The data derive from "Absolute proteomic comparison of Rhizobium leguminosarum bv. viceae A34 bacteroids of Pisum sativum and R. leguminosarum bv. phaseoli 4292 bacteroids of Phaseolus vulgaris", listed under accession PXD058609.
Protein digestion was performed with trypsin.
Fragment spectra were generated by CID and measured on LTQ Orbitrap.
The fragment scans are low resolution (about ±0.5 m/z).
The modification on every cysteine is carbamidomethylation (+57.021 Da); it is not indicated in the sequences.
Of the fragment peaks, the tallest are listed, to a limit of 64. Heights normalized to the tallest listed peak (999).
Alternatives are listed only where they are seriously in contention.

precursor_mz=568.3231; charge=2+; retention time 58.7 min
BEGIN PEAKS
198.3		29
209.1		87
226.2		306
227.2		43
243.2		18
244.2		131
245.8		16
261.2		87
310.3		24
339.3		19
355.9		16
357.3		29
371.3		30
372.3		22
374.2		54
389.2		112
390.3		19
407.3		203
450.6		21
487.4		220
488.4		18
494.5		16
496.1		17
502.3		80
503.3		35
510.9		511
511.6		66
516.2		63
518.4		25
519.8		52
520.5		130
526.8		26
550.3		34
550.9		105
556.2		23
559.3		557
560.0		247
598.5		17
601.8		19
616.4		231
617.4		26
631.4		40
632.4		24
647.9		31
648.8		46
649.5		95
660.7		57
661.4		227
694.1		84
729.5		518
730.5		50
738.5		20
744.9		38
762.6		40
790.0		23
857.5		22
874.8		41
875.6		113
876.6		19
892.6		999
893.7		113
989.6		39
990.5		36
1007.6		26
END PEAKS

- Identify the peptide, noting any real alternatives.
  - DKYLELLNK (prob. 99%)

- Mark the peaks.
  y2 (261.2); y3 (374.2); y4 (487.4); y5 (616.4); y6 (729.5); y7 (892.6); y8^2+ (510.9); b2 (244.2); b3 (407.3); b4 (520.5); b5 (649.5); b6 (762.6); b7 (875.6); b8 (989.6); y2-H2O (243.2); y3-NH3 (357.3); b2-H2O (226.2); b3-H2O (389.2); b4-H2O (502.3); b5-H2O (631.4); b7-H2O (857.5); precursor-H2O^2+ (559.3); y4 isotope (488.4); y5 isotope (617.4); y6 isotope (730.5); b7 isotope (876.6); y7 isotope (893.7)

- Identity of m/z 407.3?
  The m/z 407.3 peak is b3, meaning the first 3 residues (DKY), charge 1+.

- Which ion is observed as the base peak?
  The ion y7 gives the peak at m/z 892.6; it corresponds to the last 7 residues (YLELLNK), charge 1+.